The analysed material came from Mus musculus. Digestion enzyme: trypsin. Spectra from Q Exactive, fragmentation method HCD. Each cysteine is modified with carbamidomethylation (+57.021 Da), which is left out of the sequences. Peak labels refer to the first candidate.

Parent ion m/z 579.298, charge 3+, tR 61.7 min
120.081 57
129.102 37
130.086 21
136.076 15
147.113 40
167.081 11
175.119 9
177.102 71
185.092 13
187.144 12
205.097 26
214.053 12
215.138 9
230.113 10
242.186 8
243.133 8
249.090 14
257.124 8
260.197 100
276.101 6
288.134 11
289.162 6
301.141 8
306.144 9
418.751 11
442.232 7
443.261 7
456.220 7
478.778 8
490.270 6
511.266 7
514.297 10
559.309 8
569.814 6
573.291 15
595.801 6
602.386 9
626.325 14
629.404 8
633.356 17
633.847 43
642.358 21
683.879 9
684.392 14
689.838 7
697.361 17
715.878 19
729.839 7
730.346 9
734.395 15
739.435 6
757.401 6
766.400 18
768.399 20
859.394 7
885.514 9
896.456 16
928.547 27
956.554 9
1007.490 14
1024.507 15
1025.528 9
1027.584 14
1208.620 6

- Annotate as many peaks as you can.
  y1 +K at 147.113; y2 +L at 260.197; y5 +PSD at 559.309; y8 +GLR at 885.514; y8^2 at 443.261; y9 +A at 956.554; y9^2 at 478.778; y10 +A at 1027.584; y10^2 at 514.297; y12^2 +QQ at 642.358; y13^2 +M(ox) at 715.878; y14^2 +T at 766.400; y14^3 at 511.266; b2 +GF at 205.097; b3 +T at 306.144; y1-H2O at 129.102; y1-NH3 at 130.086; y2-H2O at 242.186; y11-NH3^2 at 569.814; y12-H2O^2 at 633.356; y12-NH3^2 at 633.847; y13-CH4SO^2 at 683.879; y14-CH4SO^2 at 734.395; y14-H2O^2 at 757.401; b3-H2O at 288.134; b14-H2O^2 at 729.839; a2 at 177.102; p-H2O^3 at 573.291; int PS-H2O at 167.081; int PS at 185.092; int TM(ox) at 249.090; int QQ at 257.124; int M(ox)Q at 276.101; int RPSD at 456.220; immonium F at 120.081; b14-H2O^2 iso1 at 730.346

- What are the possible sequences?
  GFTM(ox)QQAAGLRPSDLK
Confidence in the match: 99%
Also possible: nothing close